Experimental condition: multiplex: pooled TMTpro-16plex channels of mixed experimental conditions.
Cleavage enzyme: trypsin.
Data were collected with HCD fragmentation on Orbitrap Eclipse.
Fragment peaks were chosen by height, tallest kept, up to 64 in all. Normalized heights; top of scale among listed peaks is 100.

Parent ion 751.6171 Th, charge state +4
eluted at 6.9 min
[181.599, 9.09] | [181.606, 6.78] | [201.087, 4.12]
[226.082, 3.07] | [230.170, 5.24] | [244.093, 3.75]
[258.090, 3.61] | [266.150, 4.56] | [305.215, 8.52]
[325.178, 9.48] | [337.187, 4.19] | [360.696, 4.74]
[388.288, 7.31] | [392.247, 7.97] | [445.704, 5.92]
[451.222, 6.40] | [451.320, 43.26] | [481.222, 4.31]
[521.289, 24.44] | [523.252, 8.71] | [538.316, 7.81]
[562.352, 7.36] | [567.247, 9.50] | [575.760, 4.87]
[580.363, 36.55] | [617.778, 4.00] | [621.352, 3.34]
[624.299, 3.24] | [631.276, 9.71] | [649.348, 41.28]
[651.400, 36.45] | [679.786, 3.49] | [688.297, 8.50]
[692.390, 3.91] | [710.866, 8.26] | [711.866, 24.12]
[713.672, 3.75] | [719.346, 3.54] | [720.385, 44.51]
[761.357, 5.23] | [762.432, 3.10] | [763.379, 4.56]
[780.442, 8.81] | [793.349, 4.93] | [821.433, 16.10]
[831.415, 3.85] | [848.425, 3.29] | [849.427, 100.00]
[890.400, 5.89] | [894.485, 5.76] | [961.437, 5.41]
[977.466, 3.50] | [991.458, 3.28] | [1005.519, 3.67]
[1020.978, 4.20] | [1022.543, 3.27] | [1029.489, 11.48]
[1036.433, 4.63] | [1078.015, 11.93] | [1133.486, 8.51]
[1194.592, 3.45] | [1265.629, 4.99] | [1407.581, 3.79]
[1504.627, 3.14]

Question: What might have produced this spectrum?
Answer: (+304.21)-SEQAEPPAAADTHEAGDQNEAEK(+304.21)
Reliability: 0.99

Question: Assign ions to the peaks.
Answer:
m/z 201.087: internal-AE
m/z 244.093: internal-DQ
m/z 266.150: internal-PPA
m/z 305.215: cleaved tag
m/z 337.187: internal-PPAA
m/z 392.247: b1
m/z 451.320: y1
m/z 521.289: b2
m/z 523.252: internal-PPAAAD
m/z 562.352: y2-H2O
m/z 580.363: y2
m/z 621.352: a3
m/z 649.348: b3
m/z 651.400: y3
m/z 692.390: a4
m/z 720.385: b4
m/z 762.432: y4-H2O
m/z 780.442: y4
m/z 821.433: a5
m/z 831.415: b5-H2O
m/z 849.427: b5
m/z 894.485: y5
m/z 991.458: b17 2+
m/z 1005.519: y6-NH3
m/z 1020.978: y17-NH3 2+
m/z 1022.543: y6
m/z 1029.489: y17 2+
m/z 1078.015: y18 2+
m/z 1194.592: y8
m/z 1265.629: y9